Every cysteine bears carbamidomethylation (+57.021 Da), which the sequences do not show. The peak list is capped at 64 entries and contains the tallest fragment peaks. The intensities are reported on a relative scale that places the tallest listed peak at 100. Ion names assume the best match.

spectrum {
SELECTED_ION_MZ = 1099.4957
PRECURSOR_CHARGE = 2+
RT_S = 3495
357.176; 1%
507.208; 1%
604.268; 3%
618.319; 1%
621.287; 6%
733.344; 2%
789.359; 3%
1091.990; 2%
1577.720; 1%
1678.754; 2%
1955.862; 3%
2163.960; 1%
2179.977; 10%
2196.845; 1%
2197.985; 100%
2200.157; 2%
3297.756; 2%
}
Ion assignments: y5 618.32, y6 +D 733.34, y14 1577.72, y14^2+ 789.36, y15 +T 1678.75, y17 +NY 1955.86, b3 +IEN 357.18, b5 +YT 621.29, p 2197.99
Sequence: IENYTPDM[Oxidation]SVAEVDNSIER
Reliability: 90%
Molecular formula: C91H144N24O37S
Theoretical neutral mass: 2196.9845 Da
Error: -3.5 ppm
Intensity explained: 84%
Bond coverage: 6 of 18
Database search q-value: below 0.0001
Order not shown by the fragments: I1-E2, P6-V13, N15-R19

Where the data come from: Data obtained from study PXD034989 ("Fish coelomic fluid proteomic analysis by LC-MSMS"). Whole fluids stacked on NuPAGE gel and in-gel trypsin digested; HPLC fractions digested in solution. nanoLC on Aurora C18 column with 120 min (fluids) or 40 min (fractions) gradient, timsTOF Pro PASEF DDA. Cleavage enzyme: trypsin. The instrument was timsTOF Pro.